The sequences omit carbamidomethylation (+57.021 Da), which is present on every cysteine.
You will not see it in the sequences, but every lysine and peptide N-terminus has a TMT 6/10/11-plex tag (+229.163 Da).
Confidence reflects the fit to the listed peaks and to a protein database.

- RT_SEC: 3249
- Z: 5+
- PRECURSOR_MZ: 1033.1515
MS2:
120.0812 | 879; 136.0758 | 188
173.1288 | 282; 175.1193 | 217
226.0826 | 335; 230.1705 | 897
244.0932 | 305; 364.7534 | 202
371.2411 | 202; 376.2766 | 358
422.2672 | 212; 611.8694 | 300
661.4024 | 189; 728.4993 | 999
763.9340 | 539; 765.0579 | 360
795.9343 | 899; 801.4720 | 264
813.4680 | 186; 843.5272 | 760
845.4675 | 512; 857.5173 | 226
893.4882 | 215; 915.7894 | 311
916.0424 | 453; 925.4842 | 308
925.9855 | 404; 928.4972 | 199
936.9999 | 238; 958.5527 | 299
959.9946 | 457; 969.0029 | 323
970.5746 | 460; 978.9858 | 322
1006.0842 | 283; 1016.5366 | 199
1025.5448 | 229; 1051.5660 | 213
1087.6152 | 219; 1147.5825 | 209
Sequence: MFIIDKVDGDVCSLNEFSITGSTYAPEGEVLKN[+0.9840]DKPVR
P(correct): 0.60
Runners-up: none close
Observed mass: 5160.721 Da
Peaks accounted for: y1 +R = 175.1193, y3 +PV = 371.2411, y4 +K = 728.4993, y4^2+ = 364.7534, y5 +D = 843.5272, y5^2+ = 422.2672, y6 +N[+0.9840] = 958.5527, y11^2+ = 857.5173, y13^2+ +PE = 970.5746, y14^2+ +A = 1006.0842, y15^2+ +Y = 1087.6152, immonium F = 120.0812, immonium Y = 136.0758, cleaved tag = 230.1705

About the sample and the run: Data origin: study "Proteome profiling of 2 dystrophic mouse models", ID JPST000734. The sample originates from Mus musculus. The proteins had been digested by trypsin. Note that the data were acquired on Q Exactive with HCD fragmentation.